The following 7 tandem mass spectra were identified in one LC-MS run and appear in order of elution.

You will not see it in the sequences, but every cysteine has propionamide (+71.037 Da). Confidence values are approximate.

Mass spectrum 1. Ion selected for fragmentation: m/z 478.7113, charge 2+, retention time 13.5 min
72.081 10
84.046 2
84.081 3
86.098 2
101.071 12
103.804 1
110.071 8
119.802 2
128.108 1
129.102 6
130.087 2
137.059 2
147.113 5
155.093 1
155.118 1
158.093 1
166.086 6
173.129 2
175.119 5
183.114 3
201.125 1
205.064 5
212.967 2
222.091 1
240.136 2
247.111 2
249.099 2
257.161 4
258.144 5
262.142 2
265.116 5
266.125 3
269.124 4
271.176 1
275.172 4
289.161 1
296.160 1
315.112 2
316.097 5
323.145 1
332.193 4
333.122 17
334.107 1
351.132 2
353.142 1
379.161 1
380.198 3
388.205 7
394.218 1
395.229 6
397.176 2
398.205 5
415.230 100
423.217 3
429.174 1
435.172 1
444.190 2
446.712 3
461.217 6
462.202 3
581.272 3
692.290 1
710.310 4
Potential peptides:
#1 VM[Oxidation]EYENR | fairly high, 90%
Mods: oxidation on M2
Share of listed intensity explained: 12%
Fragment ions: 72.08 is imm(V), 84.05 is imm(E-H2O), 158.09 is y(1)-NH3, 175.12 is y(1), 183.11 is b(2)-CH4SO, 247.11 is b(2), 289.16 is y(2), 397.18 is y(6)-CH4SO^2, 429.17 is y(6)^2, 446.71 is precursor-CH4SO^2, 581.27 is y(4), 710.31 is y(5)

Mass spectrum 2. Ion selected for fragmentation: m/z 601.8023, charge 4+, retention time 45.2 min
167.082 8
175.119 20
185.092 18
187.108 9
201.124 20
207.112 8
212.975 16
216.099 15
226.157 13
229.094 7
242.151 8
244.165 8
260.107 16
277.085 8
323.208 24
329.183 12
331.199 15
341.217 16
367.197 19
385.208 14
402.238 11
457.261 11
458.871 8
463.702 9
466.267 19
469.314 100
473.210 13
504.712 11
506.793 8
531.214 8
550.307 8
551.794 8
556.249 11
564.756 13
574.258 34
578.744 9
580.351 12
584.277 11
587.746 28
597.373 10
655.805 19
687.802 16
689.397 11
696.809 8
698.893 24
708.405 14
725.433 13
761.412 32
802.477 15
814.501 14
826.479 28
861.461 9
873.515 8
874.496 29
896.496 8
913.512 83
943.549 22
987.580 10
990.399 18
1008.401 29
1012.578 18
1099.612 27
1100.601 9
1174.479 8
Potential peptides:
#1 M[Oxidation]ETTHSFGTPSISVSTQQPPKK | fairly high, 90%
Mods: oxidation on M1
Share of listed intensity explained: 56%
Fragment ions: 167.08 is int PS-H2O, 185.09 is int PS, 187.11 is int SV, 201.12 is int SI, 226.16 is int PK, 277.09 is b(2), 323.21 is int PPK, 385.21 is int PSIS, 457.26 is y(8)^2, 466.27 is y(13)^3, 469.31 is y(4), 504.71 is b(9)^2, 506.79 is y(9)^2, 550.31 is y(10)^2, 580.35 is y(5)-NH3, 587.75 is b(11)-H2O^2, 597.37 is y(5), 687.80 is b(13)-H2O^2, 696.81 is b(13)^2, 698.89 is y(13)^2, 708.41 is y(6)-NH3, 725.43 is y(6), 826.48 is y(7), 913.51 is y(8), 990.40 is b(9)-H2O, 1008.40 is b(9), 1012.58 is y(9), 1099.61 is y(10), 1174.48 is b(11)-H2O

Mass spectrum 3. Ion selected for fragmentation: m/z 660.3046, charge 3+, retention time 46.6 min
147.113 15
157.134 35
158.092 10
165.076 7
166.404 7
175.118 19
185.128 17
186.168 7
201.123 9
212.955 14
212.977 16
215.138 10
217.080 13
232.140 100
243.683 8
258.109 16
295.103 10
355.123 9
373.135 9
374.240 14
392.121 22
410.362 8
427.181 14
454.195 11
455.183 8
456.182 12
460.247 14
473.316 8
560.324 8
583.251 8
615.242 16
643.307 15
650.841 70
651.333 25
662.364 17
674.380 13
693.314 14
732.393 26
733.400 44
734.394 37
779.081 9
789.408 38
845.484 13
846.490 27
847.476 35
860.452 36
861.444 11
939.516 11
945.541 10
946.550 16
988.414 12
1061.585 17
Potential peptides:
#1 ALSESQEENMADNSVNLK | fairly high, 90%
Mods: none
Share of listed intensity explained: 20%
Fragment ions: 147.11 is y(1), 157.13 is a(2), 185.13 is b(2), 374.24 is y(3), 473.32 is y(4), 674.38 is y(6), 789.41 is y(7), 860.45 is y(8), 988.41 is b(9)

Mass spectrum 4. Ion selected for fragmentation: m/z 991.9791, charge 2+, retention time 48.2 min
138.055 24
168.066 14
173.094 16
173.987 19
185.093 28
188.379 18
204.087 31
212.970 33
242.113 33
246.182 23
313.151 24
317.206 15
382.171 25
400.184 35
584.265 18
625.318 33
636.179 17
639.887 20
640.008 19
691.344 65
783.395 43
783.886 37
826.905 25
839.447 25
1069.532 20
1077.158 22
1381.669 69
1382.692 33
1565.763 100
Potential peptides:
#1 ATSASPSPTNTETIYSEVK | fairly high, 90%
Mods: none
Share of listed intensity explained: 63%
Fragment ions: 173.09 is b(2), 185.09 is int SP, 242.11 is b(3)-H2O, 246.18 is y(2), 313.15 is b(4)-H2O, 400.18 is b(5)-H2O, 584.27 is b(7)-H2O, 625.32 is y(5), 691.34 is y(12)^2, 783.40 is y(14)^2, 826.91 is y(15)^2, 839.45 is y(7), 1069.53 is y(9), 1381.67 is y(12), 1565.76 is y(14)

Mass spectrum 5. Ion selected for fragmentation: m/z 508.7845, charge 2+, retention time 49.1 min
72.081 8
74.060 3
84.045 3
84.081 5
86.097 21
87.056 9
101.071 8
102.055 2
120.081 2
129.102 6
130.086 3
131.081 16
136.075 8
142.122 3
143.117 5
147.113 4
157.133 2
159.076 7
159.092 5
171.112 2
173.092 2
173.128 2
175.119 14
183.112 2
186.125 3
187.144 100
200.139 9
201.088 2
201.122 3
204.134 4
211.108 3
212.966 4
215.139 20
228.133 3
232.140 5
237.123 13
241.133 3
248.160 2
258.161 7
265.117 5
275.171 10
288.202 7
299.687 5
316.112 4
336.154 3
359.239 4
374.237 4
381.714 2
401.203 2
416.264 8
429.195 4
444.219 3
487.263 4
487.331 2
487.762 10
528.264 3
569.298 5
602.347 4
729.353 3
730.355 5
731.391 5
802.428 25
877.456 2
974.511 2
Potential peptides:
#1 TIAEDIVAGK | high, 99%
Mods: none
Share of listed intensity explained: 56%
Fragment ions: 72.08 is imm(V), 74.06 is a(1), 84.05 is imm(E-H2O), 84.08 is imm(K-NH3), 86.10 is imm(L/I), 102.06 is imm(E), 129.10 is y(1)-H2O, 130.09 is y(1)-NH3, 143.12 is int VA-CO, 147.11 is y(1), 171.11 is int VA, 173.09 is int AE-CO, 186.13 is y(2)-H2O, 187.14 is a(2), 201.09 is int AE, 204.13 is y(2), 215.14 is b(2), 228.13 is int VAG, 275.17 is y(3), 316.11 is int AED, 374.24 is y(4), 429.20 is int IAED, 602.35 is y(6), 731.39 is y(7), 802.43 is y(8)

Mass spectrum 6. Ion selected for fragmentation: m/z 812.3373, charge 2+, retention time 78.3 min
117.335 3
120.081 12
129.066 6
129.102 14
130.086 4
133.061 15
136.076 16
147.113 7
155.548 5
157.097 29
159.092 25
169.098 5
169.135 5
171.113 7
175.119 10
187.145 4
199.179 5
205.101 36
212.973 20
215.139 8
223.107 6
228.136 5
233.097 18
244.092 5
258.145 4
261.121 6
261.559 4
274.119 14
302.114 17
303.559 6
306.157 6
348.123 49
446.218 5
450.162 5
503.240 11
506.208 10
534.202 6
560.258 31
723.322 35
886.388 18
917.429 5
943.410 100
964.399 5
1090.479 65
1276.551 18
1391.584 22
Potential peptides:
#1 TMDWFGYYGGPCR | high, 99%
Mods: only the fixed ones
Share of listed intensity explained: 73%
Fragment ions: 120.08 is imm(F), 136.08 is imm(Y), 159.09 is imm(W), 175.12 is y(1), 205.10 is a(2), 233.10 is b(2), 274.12 is int DW-CO, 302.11 is int DW, 348.12 is b(3), 446.22 is y(3), 503.24 is y(4), 506.21 is a(4), 534.20 is b(4), 560.26 is y(5), 723.32 is y(6), 886.39 is y(7), 943.41 is y(8), 1090.48 is y(9), 1276.55 is y(10), 1391.58 is y(11)

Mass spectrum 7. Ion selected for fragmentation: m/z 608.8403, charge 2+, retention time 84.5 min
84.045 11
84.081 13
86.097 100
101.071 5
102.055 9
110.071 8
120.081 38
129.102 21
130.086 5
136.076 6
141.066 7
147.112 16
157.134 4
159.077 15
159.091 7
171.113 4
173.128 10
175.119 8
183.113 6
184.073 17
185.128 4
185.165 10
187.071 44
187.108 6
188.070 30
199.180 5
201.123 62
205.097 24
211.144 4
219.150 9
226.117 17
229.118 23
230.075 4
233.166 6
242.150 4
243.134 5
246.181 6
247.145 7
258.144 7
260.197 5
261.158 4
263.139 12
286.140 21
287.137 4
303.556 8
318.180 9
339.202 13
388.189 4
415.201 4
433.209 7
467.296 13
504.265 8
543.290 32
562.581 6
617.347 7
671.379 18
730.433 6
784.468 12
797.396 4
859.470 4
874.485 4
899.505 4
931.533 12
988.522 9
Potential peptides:
#1 GEVFIKPQLW | high, 99%
Mods: none
Share of listed intensity explained: 57%
Fragment ions: 84.05 is imm(E-H2O), 84.08 is imm(K-NH3), 86.10 is imm(L/I), 101.07 is imm(Q), 102.06 is imm(E), 120.08 is imm(F), 159.08 is a(2), 159.09 is imm(W), 187.07 is b(2), 205.10 is y(1), 219.15 is int VF-CO, 226.12 is int PQ, 233.17 is int FI-CO, 242.15 is int QL, 247.15 is int VF, 258.14 is a(3), 261.16 is int FI, 286.14 is b(3), 318.18 is y(2), 339.20 is int PQL, 415.20 is b(4)-H2O, 433.21 is b(4), 467.30 is int IKPQ, 543.29 is y(4), 671.38 is y(5), 784.47 is y(6), 899.51 is b(8), 931.53 is y(7)
Probable co-eluting peptide: DIEEIIDELK (2+), giving 147.11 is y(1), 229.12 is b(2), 260.20 is y(2), 504.27 is y(4), 617.35 is y(5), 730.43 is y(6), 859.47 is y(7), 988.52 is y(8)

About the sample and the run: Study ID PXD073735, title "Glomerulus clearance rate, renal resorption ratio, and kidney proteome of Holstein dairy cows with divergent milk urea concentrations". Organism(s): Bos taurus. Sample details: strain: German Holstein; material: kidney cortex and medulla; medium: total mixed ration, 15% crude protein. Digestion was done with trypsin. Mass spectrometer used: Q Exactive HF.